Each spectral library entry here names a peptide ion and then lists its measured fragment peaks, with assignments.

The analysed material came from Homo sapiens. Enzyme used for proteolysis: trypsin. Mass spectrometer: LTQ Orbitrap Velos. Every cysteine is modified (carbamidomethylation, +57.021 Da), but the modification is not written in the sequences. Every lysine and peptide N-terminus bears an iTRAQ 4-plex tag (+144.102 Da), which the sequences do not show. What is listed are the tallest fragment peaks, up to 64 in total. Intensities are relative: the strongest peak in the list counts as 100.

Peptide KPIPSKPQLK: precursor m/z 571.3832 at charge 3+
110.072|6
145.109|7 [cleaved tag]
145.117|2
163.120|10
175.120|3
183.151|8
211.146|2
226.121|2
228.184|5
291.218|14 [y1]
300.231|3
301.202|2
314.227|3 [b3(2+)]
388.245|2
404.302|7 [y2]
417.311|10 [b1]
439.283|2 [int PSK-H2O]
444.274|3
444.522|6
445.636|8
445.688|9
445.774|100
445.841|46
445.881|36
446.047|44
446.238|17
446.286|17
446.446|3
446.485|2
451.312|3 [y5(2+)]
457.294|2 [int PSK]
483.346|3
485.323|3
494.827|2 [y6(2+)]
503.260|2
515.336|3 [y3-NH3]
521.940|2
527.373|2
528.374|7
532.361|3 [y3]
533.367|6 [b6-H2O(2+)]
534.352|2 [y7-H2O(2+)]
541.373|2
542.370|15 [b6(2+)]
543.355|48 [y7(2+)]
565.384|2 [prec-H2O(3+)]
565.715|3 [prec-NH3(3+)]
568.507|3
568.712|2
568.911|2
599.457|4 [a3]
599.899|2 [y8(2+)]
609.808|2
627.455|7 [b3]
629.417|38 [y4]
640.325|4
648.424|14 [y9(2+)]
654.926|3 [b8(2+)]
667.433|4 [int PIPSK]
783.521|3
784.524|18
941.599|3
1085.703|8 [y7]
1151.738|4
Reliability: almost certain, 99%

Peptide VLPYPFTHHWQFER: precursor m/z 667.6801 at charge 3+
110.071|100 [imm H]
120.081|29 [imm F]
133.043|15
136.076|22 [imm Y]
145.108|38 [cleaved tag]
155.082|7
159.092|9 [imm W]
163.119|39
175.119|38 [y1]
183.149|7 [int LP-CO]
185.129|7
211.144|7 [int LP]
216.183|15 [a1]
217.133|13 [int PF-CO]
228.183|6
233.129|28 [int PY-CO]
239.114|8 [int TH]
244.178|30 [b1]
245.129|10 [int PF]
261.123|13 [int PY]
291.215|27
309.216|7
357.263|14 [b2]
378.248|9
388.268|16
403.211|6
405.259|7
423.271|6
442.277|6
444.510|7
451.229|10 [y3]
451.716|23 [y6(2+)]
483.234|7 [int PFTH]
491.332|6
506.306|11
520.248|14 [y7(2+)]
554.764|17
562.264|8 [y4-NH3]
570.769|9 [y8(2+)]
577.327|8
579.288|27 [y4]
589.275|11
589.384|13 [a4]
607.280|6
617.376|47 [b4]
620.779|6
634.777|7
641.845|8
663.830|6
672.360|10
683.826|8 [y10-H2O(2+)]
692.832|47 [y10(2+)]
708.363|6
722.900|15
765.367|72 [y5]
774.361|7 [y11(2+)]
779.442|13
805.419|18
822.886|7 [y12(2+)]
865.486|7
902.427|40 [y6]
1039.490|8 [y7]
1140.536|9 [y8]
1384.651|8 [y10]
Reliability: almost certain, 99%

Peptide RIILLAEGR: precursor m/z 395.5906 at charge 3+
110.071|100
112.087|7 [imm R-NH3]
120.081|41
123.117|16
136.076|11
143.120|6
145.107|29 [cleaved tag]
145.116|12
149.023|15
151.030|5
154.048|9
154.696|6
158.092|15 [y1-NH3]
163.119|70
175.119|60 [y1]
187.201|5
193.656|11
195.158|15
202.107|16
207.160|9
207.651|14 [b2(2+)]
209.156|17
215.116|10 [y2-NH3]
221.962|22
228.183|14
230.140|7
232.141|42 [y2]
236.531|5
250.196|30
251.699|9
263.140|34
263.702|10
264.193|16 [b3(2+)]
264.992|7
265.699|10
267.081|13
278.023|10
291.215|71
306.737|21
320.732|7 [b4(2+)]
323.234|8
388.269|7
402.246|11
404.298|12
420.170|6
429.088|86
432.220|56 [y4]
438.286|9
444.309|13
444.592|13
445.671|11
499.385|10 [a3]
500.360|6
521.762|9
527.378|26 [b3]
530.401|6
545.305|45 [y5]
612.467|23 [a4]
640.461|31 [b4]
648.425|12
658.392|13 [y6]
694.027|6
727.175|5
997.390|5
Reliability: almost certain, 99%